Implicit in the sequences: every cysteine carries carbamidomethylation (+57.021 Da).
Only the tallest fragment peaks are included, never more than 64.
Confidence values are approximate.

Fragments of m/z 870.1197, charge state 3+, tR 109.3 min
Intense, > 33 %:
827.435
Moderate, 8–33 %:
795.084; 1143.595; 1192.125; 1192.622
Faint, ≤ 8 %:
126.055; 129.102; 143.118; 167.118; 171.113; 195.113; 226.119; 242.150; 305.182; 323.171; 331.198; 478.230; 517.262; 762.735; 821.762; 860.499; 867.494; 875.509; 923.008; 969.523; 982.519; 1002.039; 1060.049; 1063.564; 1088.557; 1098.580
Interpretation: GAPPPADSAPQQNGQPLRPLVPDASK
ID confidence: possible
Peaks accounted for: 305.182 -> y3 +ASK | 517.262 -> y5 +PD | 923.008 -> y17(2+) | 1002.039 -> y19(2+) +SA | 1143.595 -> y22(2+) +PAD | 1192.125 -> y23(2+) +P | 795.084 -> y23(3+) | 827.435 -> y24(3+) +P | 226.119 -> b3 +GAP | 323.171 -> b4 +P | 129.102 -> y1-H2O | 478.230 -> PPPAD internal | 1192.622 -> y23(2+) 13C

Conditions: Material from Homo sapiens was analysed. Recorded for this sample: material: cells; strain: 143B.TK- and its rho0 derivative (mixed); method: SILAC labelling, Q Exactive; silac mix: rho0 cells versus parental 143B.TK- cells. Fragmentation: HCD.